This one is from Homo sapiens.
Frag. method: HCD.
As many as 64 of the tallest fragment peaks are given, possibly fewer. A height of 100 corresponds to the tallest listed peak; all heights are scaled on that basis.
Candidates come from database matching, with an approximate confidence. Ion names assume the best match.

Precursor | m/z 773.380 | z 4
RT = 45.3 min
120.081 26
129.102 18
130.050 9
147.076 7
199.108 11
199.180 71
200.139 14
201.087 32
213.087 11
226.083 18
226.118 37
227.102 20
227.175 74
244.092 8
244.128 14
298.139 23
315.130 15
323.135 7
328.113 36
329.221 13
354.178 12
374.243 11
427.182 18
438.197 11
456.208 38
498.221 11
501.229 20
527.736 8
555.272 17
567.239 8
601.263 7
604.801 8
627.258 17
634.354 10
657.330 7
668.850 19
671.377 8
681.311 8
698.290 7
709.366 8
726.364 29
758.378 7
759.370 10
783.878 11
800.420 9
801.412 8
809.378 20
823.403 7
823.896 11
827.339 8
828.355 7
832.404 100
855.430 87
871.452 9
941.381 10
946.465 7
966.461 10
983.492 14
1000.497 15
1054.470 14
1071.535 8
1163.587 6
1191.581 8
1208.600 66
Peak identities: y1 +Q (147.076); y4 +PQE (501.229); y5 +R (657.330); y6 +T (758.378); y7 +P (855.430); y8 +Q (983.492); y10 +PQ (1208.600); y10++ (604.801); y11++ +K (668.850); y12++ +D (726.364); y13++ +D (783.878); y14++ +P (832.404); y14+++ (555.272); b2 +LL (227.175); b3 +F (374.243); b6 +PEA (671.377); b7 +E (800.420); b8 +A (871.452); b9 +E (1000.497); b10 +A (1071.535); y1-NH3 (130.050); y8-NH3 (966.461); y10-NH3 (1191.581); y14-H2O++ (823.403); y14-NH3++ (823.896); a2 (199.180); PT internal (199.108); EA internal (201.087); PD internal (213.087); EN-H2O internal (226.083); PQ internal (226.118); PE internal (227.102); EN internal (244.092); DK internal (244.128); PEA internal (298.139); AEN internal (315.130); PDD internal (328.113); PQQ internal (354.178); PEAE internal (427.182); PDDK internal (456.208); PEAEA internal (498.221); PEAEAE internal (627.258); PTRPQE internal (709.366); imm. F (120.081)
Matches:
#1 LLFPEAEAEAENLPDDKPQQPTRPQEQ [high]
Molecular formula: C134H208N36O48 | Monoisotopic mass: 3089.4942 Da | Intensity explained: 83% | Cleavages seen: 18 of 26 | Stretches of unproven order: P4-A6, E11-L13, P18-Q19, P24-E26